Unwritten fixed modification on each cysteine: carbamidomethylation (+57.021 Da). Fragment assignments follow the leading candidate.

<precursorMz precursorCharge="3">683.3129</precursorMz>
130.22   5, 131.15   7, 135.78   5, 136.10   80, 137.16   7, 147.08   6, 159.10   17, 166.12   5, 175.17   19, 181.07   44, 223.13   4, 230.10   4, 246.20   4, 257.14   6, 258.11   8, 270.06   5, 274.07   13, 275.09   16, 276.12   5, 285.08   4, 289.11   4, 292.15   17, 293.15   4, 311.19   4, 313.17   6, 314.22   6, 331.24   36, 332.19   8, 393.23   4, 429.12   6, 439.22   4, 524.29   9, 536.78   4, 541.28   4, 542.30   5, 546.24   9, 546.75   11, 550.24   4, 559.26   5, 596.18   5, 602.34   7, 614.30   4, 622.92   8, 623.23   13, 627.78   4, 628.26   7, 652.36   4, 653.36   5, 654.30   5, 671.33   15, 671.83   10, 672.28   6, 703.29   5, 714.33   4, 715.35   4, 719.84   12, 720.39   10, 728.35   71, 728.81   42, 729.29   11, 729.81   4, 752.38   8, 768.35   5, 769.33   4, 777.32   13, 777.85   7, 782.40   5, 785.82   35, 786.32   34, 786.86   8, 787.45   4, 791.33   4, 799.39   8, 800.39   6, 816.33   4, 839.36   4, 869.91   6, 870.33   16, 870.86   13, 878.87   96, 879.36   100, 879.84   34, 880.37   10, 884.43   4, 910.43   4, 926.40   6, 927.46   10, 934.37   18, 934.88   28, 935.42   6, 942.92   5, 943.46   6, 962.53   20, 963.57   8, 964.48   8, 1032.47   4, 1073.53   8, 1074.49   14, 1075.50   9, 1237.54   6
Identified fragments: 175.17: y1 | 331.24: y2 | 559.26: y4 | 816.33: y6 | 546.75: y8++ | 728.35: y11++ | 785.82: y12++ | 524.29: y12+++ | 879.36: y13++ | 942.92: y14++ | 292.15: b2 | 927.46: y7-NH3 | 1073.53: y8-H2O | 1074.49: y8-NH3 | 274.07: b2-H2O | 275.09: b2-NH3 | 671.33: y10++ or y5-NH3 | 719.84: y11-NH3++ or y11-H2O++ | 136.10: imm. Y | 159.10: imm. W | 1075.50: y8-NH3 M+1
ID: YQWDNSYFQQEIDRR, high, 99%
Formula: C91H126N26O29; Calculated monoisotopic mass: 2046.9184 Da; Intensity explained: 40%; Bonds covered: 9 of 14; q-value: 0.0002; Protein match: Photosystem II CP47 reaction center protein (psbB, Q10VU0); Residues: 273-287; Species: Trichodesmium erythraeum; Neutral mass: 2046.917 Da; Order not shown by the fragments: N5-Y7, F8-Q9, Q10-E11, I12-D13

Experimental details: The sample derives from Trichodesmium erythraeum IMS101. Recorded for this sample: strain: IMS101. The peptides come from proteins digested with trypsin. The mass spectrometer was Orbitrap Fusion. Fragment m/z values are accurate only to about 0.5.